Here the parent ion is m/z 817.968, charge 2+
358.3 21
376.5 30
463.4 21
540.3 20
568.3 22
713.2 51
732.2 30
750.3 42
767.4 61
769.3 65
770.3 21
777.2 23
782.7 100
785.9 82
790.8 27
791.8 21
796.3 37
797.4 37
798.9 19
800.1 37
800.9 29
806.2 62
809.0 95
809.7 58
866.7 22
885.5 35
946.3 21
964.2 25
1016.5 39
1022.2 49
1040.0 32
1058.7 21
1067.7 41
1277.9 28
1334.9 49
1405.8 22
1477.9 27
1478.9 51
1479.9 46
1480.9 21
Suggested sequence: [TMT6plex]-AGPLSNVW[Trp->Kynurenin]NSK[TMT6plex] (confidence 90%)
Mods: a TMT 6/10/11-plex tag on the N-terminus, oxidation to kynurenine on W8 and a TMT 6/10/11-plex tag on K11
Molecular formula: C67[13C]8H121N17[15N]2O21
Monoisotopic mass: 1633.9194 Da
Explained intensity: 25%
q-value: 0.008
Fragment annotation:
809.0	parent-H2O++
767.4	y4
1334.9	y10
1067.7	y7
376.5	y1
1277.9	y9
866.7	y5
463.4	y2
1058.7	b8
358.3	b2

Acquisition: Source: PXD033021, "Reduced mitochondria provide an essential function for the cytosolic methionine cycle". The sample was taken from Paratrimastix pyriformis. Recorded for this sample: material: cells; tmt channels: differential centrifugation subcellular fractions (LOPIT). Peptides were produced with trypsin as the protease. MS instrument: Orbitrap Fusion | fragmentation: CID. Fragment masses are of low resolution, good to about 0.5 m/z.